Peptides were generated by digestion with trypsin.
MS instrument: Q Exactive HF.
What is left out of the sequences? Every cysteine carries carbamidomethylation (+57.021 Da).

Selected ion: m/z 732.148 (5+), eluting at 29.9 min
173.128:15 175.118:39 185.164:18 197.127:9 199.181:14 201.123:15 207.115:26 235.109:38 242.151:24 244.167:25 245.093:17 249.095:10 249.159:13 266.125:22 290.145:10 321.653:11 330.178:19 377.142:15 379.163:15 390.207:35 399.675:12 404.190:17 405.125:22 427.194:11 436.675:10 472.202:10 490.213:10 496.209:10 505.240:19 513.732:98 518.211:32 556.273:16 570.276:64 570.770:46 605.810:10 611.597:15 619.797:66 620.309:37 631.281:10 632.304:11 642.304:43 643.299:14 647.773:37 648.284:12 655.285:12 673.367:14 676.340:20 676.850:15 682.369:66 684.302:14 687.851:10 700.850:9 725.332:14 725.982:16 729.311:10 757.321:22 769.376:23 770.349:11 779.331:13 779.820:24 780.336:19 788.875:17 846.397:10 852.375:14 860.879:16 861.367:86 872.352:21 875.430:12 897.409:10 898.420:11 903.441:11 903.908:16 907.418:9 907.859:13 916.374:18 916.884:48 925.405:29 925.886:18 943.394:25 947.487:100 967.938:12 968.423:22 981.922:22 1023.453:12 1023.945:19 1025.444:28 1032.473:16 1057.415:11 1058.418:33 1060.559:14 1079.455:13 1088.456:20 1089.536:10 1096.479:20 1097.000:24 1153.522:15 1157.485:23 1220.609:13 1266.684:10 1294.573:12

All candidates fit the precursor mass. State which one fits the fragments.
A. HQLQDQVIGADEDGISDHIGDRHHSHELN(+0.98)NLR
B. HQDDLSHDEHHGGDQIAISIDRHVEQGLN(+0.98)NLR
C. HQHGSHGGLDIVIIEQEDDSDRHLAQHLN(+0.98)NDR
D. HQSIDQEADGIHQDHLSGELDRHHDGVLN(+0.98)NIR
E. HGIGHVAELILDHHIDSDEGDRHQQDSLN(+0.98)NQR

Answer: C, HQHGSHGGLDIVIIEQEDDSDRHLAQHLN(+0.98)NDR. Compare the matched b and y ions: 4 for A, 2 for B, 20 for C, 2 for D and 1 for E.

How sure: 85%
Lower-ranked matches: HQHGSHGGLDIVIIEQEDDSDRHLAQHLNN(+0.98)DR 10%
Fragment annotation, taking the likeliest candidate: {"y1": 175.12, "y2": 290.15, "y3": 404.19, "y5": 632.30, "y7": 897.41, "y11(2+)": 687.85, "y13(2+)": 788.88, "y14(2+)": 846.40, "y15(2+)": 903.91, "y16(2+)": 968.42, "y17(2+)": 1032.47, "y18(2+)": 1097.00, "y19(2+)": 1153.52, "b2": 266.13, "b6": 684.30, "b8(2+)": 399.68, "b10(2+)": 513.73, "b11(2+)": 570.28, "b12(2+)": 619.80, "b13(2+)": 676.34, "y17-H2O(2+)": 1023.45, "y17-NH3(2+)": 1023.95, "y18-NH3(2+)": 1088.46, "b2-NH3": 249.10, "b8-H2O": 780.34, "b12-H2O": 1220.61, "y7+i": 898.42}